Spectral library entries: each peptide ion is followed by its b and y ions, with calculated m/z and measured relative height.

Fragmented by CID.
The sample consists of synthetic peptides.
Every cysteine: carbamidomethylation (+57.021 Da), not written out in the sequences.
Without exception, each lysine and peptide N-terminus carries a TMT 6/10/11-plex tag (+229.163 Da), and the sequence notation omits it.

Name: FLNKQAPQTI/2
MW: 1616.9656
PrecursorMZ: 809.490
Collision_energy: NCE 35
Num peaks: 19
377.239 11 b1
458.261 20 y4
490.323 10 b2
507.811 1 y7++
529.298 7 y5
545.345 47 b5++
580.863 94 b6++
604.366 7 b3
621.374 3 y9++
629.390 9 b7++
693.419 94 b8++
743.943 76 b9++
961.624 12 b4
1014.615 8 y7
1089.682 38 b5
1128.657 16 y8
1160.719 100 b6
1241.741 14 y9
1385.831 1 b8

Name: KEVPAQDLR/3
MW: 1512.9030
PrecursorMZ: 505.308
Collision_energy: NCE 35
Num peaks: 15
175.119 4 y1
288.203 63 y2
294.218 1 b1++
358.739 16 b2++
408.273 16 b3++
456.800 1 b4++
492.318 2 b5++
531.289 2 y4
556.347 4 b6++
613.861 100 b7++
670.403 4 b8++
699.378 6 y6
716.471 2 b2
798.447 1 y7
815.539 4 b3

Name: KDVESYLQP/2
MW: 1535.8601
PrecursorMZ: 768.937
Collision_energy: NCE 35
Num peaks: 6
465.787 1 b4++
590.834 6 b6++
647.376 8 b7++
702.455 4 b2
711.406 100 b8++
1293.745 3 b7

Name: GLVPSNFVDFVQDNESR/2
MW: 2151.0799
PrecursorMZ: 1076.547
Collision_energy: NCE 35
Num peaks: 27
400.276 30 b2
499.344 52 b3
505.237 24 y4
620.263 3 y5
683.429 2 b5
748.322 5 y6
797.472 5 b6
827.379 1 y14++
847.390 5 y7
944.540 6 b7
994.459 62 y8
1043.609 10 b8
1109.486 10 y9
1158.636 42 b9
1208.554 6 y10
1305.704 5 b10
1355.623 5 y11
1404.772 10 b11
1469.666 3 y12
1532.831 4 b12
1556.698 3 y13
1647.858 19 b13
1653.750 100 y14
1752.819 10 y15
1865.903 2 y16
1890.943 4 b15
1977.976 1 b16

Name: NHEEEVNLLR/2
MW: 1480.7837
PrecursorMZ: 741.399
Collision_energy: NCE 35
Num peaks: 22
288.203 4 y2
344.213 39 b1
401.287 6 y3
434.704 52 b5++
481.272 38 b2
484.238 28 b6++
515.330 11 y4
541.259 100 b7++
569.796 15 y9++
597.801 32 b8++
610.315 48 b3
614.398 68 y5
654.343 9 b9++
743.441 13 y6
868.400 58 b5
872.484 63 y7
967.468 23 b6
1001.526 44 y8
1081.511 23 b7
1138.585 50 y9
1194.595 20 b8
1307.679 36 b9

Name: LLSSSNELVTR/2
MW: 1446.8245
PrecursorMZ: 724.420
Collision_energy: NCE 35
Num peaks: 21
276.167 5 y2
343.254 60 b1
375.235 5 y3
456.338 42 b2
488.319 54 y4
496.754 1 y9++
543.370 20 b3
553.296 1 y10++
617.362 6 y5
630.402 13 b4
717.434 6 b5
731.405 4 y6
818.437 16 y7
831.477 19 b6
905.469 31 y8
960.520 83 b7
992.501 90 y9
1073.604 37 b8
1105.585 100 y10
1172.672 28 b9
1273.720 16 b10

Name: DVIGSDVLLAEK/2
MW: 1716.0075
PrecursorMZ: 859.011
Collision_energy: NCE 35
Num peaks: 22
345.197 46 b1
376.276 40 y1
444.266 45 b2
505.318 28 y2
557.350 42 b3
576.355 48 y3
614.371 15 b4
689.440 37 y4
701.403 11 b5
802.524 36 y5
816.430 100 b6
901.592 77 y6
915.498 38 b7
1016.619 15 y7
1028.583 48 b8
1103.651 17 y8
1141.667 28 b9
1160.672 63 y9
1212.704 23 b10
1273.756 36 y10
1341.746 19 b11
1372.825 17 y11

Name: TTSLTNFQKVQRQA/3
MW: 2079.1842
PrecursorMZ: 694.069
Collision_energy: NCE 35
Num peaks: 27
251.640 5 y4++
331.218 20 b1
374.215 15 y3
432.266 15 b2
479.803 10 y6++
502.273 25 y4
519.298 25 b3
543.833 25 y7++
601.342 35 y5
617.367 45 y8++
632.382 40 b4
674.388 50 y9++
724.912 20 y10++
733.429 25 b5
740.432 75 b9++
781.454 35 y11++
789.966 50 b10++
824.970 40 y12++
847.472 50 b6
853.996 55 b11++
875.494 100 y13++
932.046 20 b12++
958.600 20 y6
994.541 15 b7
1086.658 15 y7
1122.599 10 b8
1233.727 15 y8